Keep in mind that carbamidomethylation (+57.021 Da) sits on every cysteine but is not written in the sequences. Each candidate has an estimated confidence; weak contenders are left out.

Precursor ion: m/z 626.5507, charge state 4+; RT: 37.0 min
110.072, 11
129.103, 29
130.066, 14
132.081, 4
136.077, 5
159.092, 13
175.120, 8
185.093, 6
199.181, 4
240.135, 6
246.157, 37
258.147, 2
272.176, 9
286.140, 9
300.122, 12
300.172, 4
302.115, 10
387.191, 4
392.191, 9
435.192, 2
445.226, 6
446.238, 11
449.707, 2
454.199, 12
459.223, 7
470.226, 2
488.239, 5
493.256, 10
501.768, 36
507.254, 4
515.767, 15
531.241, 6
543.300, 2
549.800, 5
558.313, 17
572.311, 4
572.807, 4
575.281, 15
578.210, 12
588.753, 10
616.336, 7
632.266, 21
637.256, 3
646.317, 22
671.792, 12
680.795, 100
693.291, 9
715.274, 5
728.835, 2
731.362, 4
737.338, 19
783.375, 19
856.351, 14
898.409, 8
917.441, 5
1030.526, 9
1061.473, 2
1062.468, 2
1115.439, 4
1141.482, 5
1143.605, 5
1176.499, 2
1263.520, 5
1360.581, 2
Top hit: KEETKDWILPSDYDHAEAEAR
Reliability: 99%
Also possible: n/a
Modified residues: none
Calculated monoisotopic mass: 2502.1663 Da
Precursor mass error: +3.0 ppm
Intensity explained: 74%
Source protein: Calumenin (CALU, O43852)
Location: 251-271
Organism: Homo sapiens
Observed mass: 2502.174 Da
Fragment matches: 110.072 = Imm-H | 136.077 = Imm-Y | 159.092 = Imm-W | 175.120 = y1 | 185.093 = b3-H2O++ | 240.135 = b2-H2O | 246.157 = y2 | 258.147 = b2 | 272.176 = internal-WI-CO | 300.122 = internal-PSD | 300.172 = internal-WI | 302.115 = internal-DW | 387.191 = b3 | 392.191 = y7++ | 446.238 = y4 | 449.707 = y8++ | 454.199 = y12+++ | 459.223 = b7++ | 470.226 = b4-H2O | 488.239 = b4 | 507.254 = b8-NH3++ | 515.767 = b8++ | 531.241 = y9++ | 543.300 = internal-KDWI | 572.311 = b9++ | 572.807 = b9++ isotope | 575.281 = y5 | 578.210 = internal-PSDYD | 588.753 = y10++ | 616.336 = b5 | 632.266 = y11++ | 646.317 = y6 | 671.792 = y12-H2O++ | 680.795 = y12++ | 715.274 = internal-PSDYDH | 731.362 = b6 | 737.338 = y13++ | 783.375 = y7 | 898.409 = y8 | 917.441 = b7 | 1030.526 = b8 | 1061.473 = y9 | 1062.468 = y9 isotope | 1143.605 = b9 | 1176.499 = y10 | 1263.520 = y11 | 1360.581 = y12

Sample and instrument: Species sampled: Homo sapiens. The fragments were produced by HCD.